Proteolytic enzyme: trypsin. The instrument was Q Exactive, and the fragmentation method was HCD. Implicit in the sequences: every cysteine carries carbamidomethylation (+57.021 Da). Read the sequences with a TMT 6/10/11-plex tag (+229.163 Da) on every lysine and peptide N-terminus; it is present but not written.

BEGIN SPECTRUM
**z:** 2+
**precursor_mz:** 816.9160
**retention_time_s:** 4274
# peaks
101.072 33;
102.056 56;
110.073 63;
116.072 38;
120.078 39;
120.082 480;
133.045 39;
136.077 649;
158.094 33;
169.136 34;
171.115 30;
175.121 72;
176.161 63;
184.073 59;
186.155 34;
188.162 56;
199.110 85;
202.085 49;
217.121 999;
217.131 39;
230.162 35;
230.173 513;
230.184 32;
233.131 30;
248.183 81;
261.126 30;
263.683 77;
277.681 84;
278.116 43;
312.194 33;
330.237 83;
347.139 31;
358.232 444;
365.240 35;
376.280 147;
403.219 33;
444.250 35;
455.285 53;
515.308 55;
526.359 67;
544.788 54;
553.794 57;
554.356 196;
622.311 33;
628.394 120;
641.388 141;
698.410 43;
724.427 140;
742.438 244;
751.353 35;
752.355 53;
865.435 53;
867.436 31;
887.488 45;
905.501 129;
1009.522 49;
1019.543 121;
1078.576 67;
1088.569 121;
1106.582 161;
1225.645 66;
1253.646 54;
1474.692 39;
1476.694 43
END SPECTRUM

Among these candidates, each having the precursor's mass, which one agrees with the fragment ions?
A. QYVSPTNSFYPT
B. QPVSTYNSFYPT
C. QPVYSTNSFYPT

Best fit: B
Matching b and y ions: 6 for A, 10 for B and 8 for C.

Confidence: confident, 99%
Identified fragments: 101.072 [immonium Q], 102.056 [y1-H2O], 120.082 [immonium F], 136.077 [immonium Y], 184.073 [internal NS-H2O], 199.110 [y2-H2O], 202.085 [internal NS], 217.121 [y2], 230.173 [tag ion], 233.131 [internal YP-CO], 261.126 [internal YP], 278.116 [internal YN], 330.237 [a1], 358.232 [b1], 455.285 [b2], 526.359 [a3], 554.356 [b3], 641.388 [b4], 724.427 [b5-H2O], 742.438 [b5], 887.488 [b6-H2O], 905.501 [b6], 1019.543 [b7], 1088.569 [b8-H2O], 1106.582 [b8], 1253.646 [b9]